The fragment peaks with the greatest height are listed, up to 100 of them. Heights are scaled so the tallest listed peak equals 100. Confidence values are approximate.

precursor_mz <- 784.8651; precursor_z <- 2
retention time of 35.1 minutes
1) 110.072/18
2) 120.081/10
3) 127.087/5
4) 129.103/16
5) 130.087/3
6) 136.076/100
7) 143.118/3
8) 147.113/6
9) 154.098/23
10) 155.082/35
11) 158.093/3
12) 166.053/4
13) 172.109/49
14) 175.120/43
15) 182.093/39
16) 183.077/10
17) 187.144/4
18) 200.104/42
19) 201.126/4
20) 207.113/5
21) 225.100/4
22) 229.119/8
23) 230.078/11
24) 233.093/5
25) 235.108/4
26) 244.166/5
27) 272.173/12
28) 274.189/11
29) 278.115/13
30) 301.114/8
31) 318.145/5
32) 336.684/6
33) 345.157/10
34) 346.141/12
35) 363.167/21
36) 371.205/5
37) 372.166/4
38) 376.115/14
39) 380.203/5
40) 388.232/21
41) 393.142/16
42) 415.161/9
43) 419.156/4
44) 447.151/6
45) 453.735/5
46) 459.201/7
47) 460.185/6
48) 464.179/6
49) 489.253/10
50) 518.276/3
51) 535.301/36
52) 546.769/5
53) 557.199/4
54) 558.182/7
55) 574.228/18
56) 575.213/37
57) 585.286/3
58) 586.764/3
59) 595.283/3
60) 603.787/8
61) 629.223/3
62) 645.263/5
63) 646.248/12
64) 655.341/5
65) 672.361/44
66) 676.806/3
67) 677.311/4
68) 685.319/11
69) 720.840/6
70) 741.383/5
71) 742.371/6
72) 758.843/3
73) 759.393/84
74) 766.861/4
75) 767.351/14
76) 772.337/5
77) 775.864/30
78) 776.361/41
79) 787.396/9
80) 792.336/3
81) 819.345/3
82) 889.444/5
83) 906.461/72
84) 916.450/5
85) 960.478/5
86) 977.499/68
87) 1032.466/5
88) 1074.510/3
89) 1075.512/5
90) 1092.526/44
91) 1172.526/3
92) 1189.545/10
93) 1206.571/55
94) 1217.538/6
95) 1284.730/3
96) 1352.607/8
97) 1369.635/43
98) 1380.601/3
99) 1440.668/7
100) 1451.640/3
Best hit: QAYNDAFSHFNVR (very high)
Molecular formula: C70H97N21O21 | Monoisotopic mass: 1567.7168 Da | Precursor error: -0.7 ppm | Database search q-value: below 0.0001 | Neutral mass: 1567.716 Da | Stretches of unproven order: none
Fragment assignments: imm. H 110.072 | imm. F 120.081 | imm. Y 136.076 | y1-17 158.093 | a2 172.109 | y1 175.120 | b2-18 182.093 | b2-17 183.077 | b2 200.104 | internal AY-28 207.113 | internal SH 225.100 | internal ND 230.078 | internal AY 235.108 | y2 274.189 | internal YN 278.115 | internal NDA 301.114 | b3-18 345.157 | b3-17 346.141 | b3 363.167 | y3-17 371.205 | internal FSH 372.166 | y6^2+ 380.203 | y3 388.232 | internal YND 393.142 | y7^2+ 453.735 | b4-18 459.201 | b4-17 460.185 | internal AYND 464.179 | y8^2+ 489.253 | y4-17 518.276 | y4 535.301 | y9^2+ 546.769 | b5-18 574.228 | b5-17 575.213 | y10^2+ 603.787 | b6-18 645.263 | b6-17 646.248 | y5 672.361 | y11-17^2+ 676.806 | y11-17^2+ isotope 677.311 | y11^2+ 685.319 | y12^2+ 720.840 | y6-18 741.383 | y6-17 742.371 | y6 759.393 | precursor-18^2+ 775.864 | precursor-17^2+ 776.361 | b7-18 792.336 | y7 906.461 | y8-17 960.478 | y8 977.499 | y9-18 1074.510 | y9 1092.526 | y10-17 1189.545 | y10 1206.571 | y11-17 1352.607 | y11 1369.635 | y12 1440.668

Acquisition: Digestion enzyme: trypsin. The spectra were recorded with HCD fragmentation.